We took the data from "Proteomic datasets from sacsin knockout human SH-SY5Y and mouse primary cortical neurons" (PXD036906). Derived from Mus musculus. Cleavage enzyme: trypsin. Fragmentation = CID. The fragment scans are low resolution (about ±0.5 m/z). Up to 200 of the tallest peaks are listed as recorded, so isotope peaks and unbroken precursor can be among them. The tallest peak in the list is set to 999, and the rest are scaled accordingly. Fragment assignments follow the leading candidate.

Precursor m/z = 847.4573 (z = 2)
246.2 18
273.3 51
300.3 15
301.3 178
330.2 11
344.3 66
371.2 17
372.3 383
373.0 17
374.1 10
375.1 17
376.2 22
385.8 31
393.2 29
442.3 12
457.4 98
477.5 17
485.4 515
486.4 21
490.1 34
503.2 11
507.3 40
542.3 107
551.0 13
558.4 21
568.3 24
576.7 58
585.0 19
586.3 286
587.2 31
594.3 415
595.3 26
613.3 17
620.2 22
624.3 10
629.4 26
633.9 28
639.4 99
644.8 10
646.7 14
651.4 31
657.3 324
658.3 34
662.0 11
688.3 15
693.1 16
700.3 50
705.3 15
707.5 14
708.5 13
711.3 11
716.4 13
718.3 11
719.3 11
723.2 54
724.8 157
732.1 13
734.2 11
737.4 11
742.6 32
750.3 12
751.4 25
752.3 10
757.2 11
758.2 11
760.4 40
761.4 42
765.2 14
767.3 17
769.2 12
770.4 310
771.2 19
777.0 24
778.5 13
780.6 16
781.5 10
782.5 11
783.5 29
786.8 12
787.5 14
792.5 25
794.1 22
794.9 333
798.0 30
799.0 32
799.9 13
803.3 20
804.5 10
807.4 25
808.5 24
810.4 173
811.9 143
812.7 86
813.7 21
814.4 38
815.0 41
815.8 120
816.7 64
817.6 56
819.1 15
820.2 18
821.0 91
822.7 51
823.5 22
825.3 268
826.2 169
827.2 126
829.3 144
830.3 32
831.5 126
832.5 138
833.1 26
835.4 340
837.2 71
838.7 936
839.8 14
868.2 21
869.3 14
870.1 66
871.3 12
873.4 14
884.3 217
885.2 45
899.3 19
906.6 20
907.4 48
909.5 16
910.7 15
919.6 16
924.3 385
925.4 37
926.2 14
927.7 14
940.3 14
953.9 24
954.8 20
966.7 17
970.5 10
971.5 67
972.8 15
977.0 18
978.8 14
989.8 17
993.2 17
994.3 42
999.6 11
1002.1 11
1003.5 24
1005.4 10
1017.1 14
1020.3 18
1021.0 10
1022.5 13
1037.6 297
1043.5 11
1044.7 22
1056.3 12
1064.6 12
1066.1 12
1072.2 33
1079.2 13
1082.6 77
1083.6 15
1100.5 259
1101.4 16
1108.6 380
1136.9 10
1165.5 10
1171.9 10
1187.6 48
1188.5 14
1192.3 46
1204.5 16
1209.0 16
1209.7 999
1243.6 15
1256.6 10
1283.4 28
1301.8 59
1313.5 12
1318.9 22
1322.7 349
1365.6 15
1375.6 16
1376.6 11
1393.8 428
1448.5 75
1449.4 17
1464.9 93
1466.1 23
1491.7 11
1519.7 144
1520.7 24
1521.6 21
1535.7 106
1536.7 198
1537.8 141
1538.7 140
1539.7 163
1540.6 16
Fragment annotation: [(393.2, "y3"), (507.3, "y4"), (594.3, "y5"), (723.2, "y6"), (810.4, "y7"), (924.3, "y8"), (1037.6, "y9"), (1108.6, "y10"), (1209.7, "y11"), (1322.7, "y12"), (1393.8, "y13"), (301.3, "b1"), (372.3, "b2"), (485.4, "b3"), (586.3, "b4"), (657.3, "b5"), (770.4, "b6"), (884.3, "b7"), (971.5, "b8"), (1100.5, "b9"), (1187.6, "b10"), (1301.8, "b11"), (1519.7, "b13"), (376.2, "y3-NH3"), (792.5, "y7-H2O"), (907.4, "y8-NH3"), (568.3, "b4-H2O"), (639.4, "b5-H2O"), (1082.6, "b9-H2O"), (273.3, "a1"), (344.3, "a2"), (457.4, "a3"), (558.4, "a4"), (629.4, "a5"), (742.6, "a6"), (838.7, "prec-H2O^2"), (486.4, "b3+i"), (587.2, "b4+i"), (595.3, "y5+i"), (658.3, "b5+i"), (885.2, "b7+i"), (925.4, "y8+i"), (1101.4, "b9+i"), (1188.5, "b10+i"), (1520.7, "b13+i")]
ID: (+229.16)-AAITALNSESNFAR, 99%
Elemental formula: C70[13C]4H121N20[15N]O24 | Calculated mass: 1692.8998 Da | Matched intensity: 58% | Backbone bonds with an ion: 12 of 13 | Protein match: Citrate synthase, mitochondrial (Cs, Q9CZU6) | Organism: Mus musculus